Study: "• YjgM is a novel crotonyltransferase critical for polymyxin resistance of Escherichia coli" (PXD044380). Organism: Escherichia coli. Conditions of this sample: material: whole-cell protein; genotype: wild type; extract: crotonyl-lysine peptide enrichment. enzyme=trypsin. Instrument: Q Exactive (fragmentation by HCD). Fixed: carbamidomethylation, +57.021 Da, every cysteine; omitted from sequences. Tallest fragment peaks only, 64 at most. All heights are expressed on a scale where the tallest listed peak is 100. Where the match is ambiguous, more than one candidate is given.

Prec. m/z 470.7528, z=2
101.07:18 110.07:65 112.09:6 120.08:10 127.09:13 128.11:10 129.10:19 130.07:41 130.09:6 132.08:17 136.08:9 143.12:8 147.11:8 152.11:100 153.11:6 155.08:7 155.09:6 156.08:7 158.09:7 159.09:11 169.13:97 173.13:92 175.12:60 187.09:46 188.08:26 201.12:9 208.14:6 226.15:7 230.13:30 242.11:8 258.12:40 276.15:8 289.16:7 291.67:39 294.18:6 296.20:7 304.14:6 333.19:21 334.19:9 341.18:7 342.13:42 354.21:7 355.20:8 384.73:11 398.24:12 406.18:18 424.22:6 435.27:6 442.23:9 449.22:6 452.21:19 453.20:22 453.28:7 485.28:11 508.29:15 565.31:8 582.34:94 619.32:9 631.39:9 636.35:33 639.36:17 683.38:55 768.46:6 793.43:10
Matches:
#1 AWTPK(+68.03)NR (confidence 99%)
PTMs: crotonylation on K5; Protein's organism: Escherichia coli
Peak identities:
112.09 imm. R-NH3
158.09 y1-NH3
159.09 imm. W
175.12 y1
230.13 a2
258.12 b2
289.16 y2
291.67 y4++
333.19 y5-H2O++
485.28 y3
565.31 y4-NH3
582.34 y4
683.38 y5